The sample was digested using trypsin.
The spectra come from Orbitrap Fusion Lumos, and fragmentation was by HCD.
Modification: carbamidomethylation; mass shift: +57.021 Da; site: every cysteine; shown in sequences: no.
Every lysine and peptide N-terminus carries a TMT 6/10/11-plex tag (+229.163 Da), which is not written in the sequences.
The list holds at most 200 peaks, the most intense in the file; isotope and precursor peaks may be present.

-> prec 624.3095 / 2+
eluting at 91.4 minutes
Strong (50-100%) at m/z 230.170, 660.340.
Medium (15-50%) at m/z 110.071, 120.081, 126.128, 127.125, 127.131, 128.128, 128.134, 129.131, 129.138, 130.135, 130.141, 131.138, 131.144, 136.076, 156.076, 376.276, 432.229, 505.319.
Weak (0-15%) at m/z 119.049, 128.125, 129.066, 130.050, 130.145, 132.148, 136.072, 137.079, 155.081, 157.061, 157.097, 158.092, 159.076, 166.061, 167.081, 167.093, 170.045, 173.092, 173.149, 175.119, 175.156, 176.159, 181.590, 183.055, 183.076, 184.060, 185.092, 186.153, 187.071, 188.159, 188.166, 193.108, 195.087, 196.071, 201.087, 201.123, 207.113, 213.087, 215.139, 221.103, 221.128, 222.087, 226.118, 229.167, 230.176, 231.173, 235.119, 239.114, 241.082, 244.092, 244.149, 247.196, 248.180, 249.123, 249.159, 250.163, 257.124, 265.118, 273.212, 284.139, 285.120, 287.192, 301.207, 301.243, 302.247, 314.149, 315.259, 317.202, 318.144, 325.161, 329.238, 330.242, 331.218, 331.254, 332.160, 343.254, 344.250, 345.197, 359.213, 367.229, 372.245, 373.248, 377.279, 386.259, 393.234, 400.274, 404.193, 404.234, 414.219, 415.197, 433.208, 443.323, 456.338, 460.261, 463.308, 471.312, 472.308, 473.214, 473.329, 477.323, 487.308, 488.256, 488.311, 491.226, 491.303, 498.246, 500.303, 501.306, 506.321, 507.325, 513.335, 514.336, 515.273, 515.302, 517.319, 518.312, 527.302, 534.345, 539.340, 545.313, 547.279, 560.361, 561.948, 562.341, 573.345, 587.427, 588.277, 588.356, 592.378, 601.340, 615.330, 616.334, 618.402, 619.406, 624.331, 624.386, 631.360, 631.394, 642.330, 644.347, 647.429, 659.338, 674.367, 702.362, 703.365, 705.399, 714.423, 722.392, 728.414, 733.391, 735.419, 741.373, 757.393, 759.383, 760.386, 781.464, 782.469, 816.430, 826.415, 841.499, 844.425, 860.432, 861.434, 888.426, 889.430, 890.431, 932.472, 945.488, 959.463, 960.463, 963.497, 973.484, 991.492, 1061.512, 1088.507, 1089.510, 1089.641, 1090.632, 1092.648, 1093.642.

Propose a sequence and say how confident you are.
DSLDPSFTH [almost certain]

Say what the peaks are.
b4: 660.340
tag ion: 230.170
y1: 156.076
tag reporter: 130.141
tag reporter: 131.144
tag reporter: 129.131
tag reporter: 131.138
tag reporter: 130.135
tag reporter: 128.134
tag reporter: 129.138
imm H: 110.071
tag reporter: 127.131
tag reporter: 128.128
tag reporter: 126.128
b2: 432.229
imm F: 120.081
tag reporter: 127.125
y2: 257.124
b3: 545.313
b6: 844.425
b1: 345.197
y2-H2O: 239.114
b6-H2O: 826.415
a3: 517.319
a6: 816.430
a7: 963.497
a2: 404.234
b4-H2O: 642.330
tag ion+i: 231.173
b5: 757.393
internal PS-H2O: 167.081
y5: 588.277
internal PS: 185.092
internal PSF-H2O: 314.149
internal PS-CO: 157.097
y3: 404.193
b3-H2O: 527.302
b7: 991.492
internal SL: 201.123
internal PSFT: 433.208
a1: 317.202
tag reporter: 130.145
internal FT: 249.123
b2-H2O: 414.219
y4: 491.226
y4-H2O: 473.214
internal PSF: 332.160
internal FT-CO: 221.128
b7-H2O: 973.484
tag reporter+i: 132.148
tag reporter: 128.125
internal DP: 213.087

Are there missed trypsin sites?
None present.

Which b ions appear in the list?
b1, b2, b3, b4, b5, b6 and b7.

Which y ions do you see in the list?
y1, y2, y3, y4 and y5.